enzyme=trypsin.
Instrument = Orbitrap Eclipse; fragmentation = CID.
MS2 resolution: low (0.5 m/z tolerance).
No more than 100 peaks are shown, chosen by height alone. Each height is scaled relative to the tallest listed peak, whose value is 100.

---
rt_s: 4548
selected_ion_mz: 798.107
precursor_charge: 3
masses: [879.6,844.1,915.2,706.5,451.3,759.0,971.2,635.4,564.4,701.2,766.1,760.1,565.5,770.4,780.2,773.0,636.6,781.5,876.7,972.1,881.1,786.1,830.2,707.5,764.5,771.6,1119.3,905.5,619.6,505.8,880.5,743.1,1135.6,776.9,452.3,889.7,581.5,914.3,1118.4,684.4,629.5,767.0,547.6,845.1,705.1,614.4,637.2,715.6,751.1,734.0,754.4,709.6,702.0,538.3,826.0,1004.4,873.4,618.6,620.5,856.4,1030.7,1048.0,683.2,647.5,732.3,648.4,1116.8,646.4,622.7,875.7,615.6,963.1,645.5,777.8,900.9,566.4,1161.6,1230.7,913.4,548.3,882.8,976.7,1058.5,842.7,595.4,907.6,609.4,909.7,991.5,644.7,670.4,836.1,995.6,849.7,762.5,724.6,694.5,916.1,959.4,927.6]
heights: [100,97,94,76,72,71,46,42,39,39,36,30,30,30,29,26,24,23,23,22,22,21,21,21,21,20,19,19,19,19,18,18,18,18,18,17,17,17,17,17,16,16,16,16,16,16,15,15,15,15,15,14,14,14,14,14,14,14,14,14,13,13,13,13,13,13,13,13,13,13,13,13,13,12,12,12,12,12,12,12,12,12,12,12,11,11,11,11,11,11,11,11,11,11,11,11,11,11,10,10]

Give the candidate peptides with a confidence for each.
  [TMTpro]-SVGLEDVMHEDAVAALK[TMTpro]	99%

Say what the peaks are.
y1 = 451.3; y2 = 564.4; y3 = 635.4; y4 = 706.5; y7 = 991.5; y9(2+) = 629.5; b3 = 548.3; b6 = 905.5; b8 = 1135.6; b10(2+) = 701.2; b11(2+) = 759.0; b13(2+) = 844.1; b14(2+) = 879.6; b15(2+) = 915.2; b16(2+) = 971.2; y1 M+1 = 452.3; y4 M+1 = 707.5

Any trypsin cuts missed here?
Zero.